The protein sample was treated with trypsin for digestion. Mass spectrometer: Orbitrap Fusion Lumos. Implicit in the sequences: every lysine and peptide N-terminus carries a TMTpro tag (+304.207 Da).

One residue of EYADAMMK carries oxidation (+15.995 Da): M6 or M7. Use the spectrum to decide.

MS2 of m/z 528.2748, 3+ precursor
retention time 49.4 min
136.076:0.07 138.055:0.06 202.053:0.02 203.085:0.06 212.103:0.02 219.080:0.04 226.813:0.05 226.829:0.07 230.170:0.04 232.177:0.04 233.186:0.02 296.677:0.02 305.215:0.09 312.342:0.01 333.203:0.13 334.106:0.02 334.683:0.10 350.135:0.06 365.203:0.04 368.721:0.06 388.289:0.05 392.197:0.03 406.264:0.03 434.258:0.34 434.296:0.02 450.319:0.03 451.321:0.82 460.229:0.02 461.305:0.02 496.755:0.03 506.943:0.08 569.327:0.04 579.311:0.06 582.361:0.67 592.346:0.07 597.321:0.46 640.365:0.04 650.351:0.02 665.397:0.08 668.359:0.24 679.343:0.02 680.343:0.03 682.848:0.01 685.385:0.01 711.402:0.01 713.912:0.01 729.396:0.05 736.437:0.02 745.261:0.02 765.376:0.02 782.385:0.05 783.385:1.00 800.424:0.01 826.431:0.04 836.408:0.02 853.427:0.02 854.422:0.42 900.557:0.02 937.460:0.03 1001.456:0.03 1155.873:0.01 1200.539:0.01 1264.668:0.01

Modification site M6, peptide EYADAM(+15.99)MK. M6 accounts for y2 at 582.361 and b6 at 1001.456, which M7 cannot do.

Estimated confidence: very high, 99%
What each peak is:
ion	m/z
y1	451.321
y2	582.361
y3	729.396
y3²⁺	365.203
b1	434.258
b2	597.321
b3	668.359
b4	783.385
b5	854.422
b6	1001.456
y1-NH3	434.296
y3-CH4SO	665.397
y3-CH4SO²⁺	333.203
y4-CH4SO	736.437
b2-H2O	579.311
b3-H2O	650.351
b4-H2O	765.376
b5-H2O	836.408
b6-CH4SO	937.460
a1	406.264
a2	569.327
a3	640.365
a5	826.431
precursor-CH4SO³⁺	506.943
internal AM(+15.99)	219.080
internal DAM(+15.99)	334.106
internal YAD	350.135
imm. Y	136.076
intact tag	305.215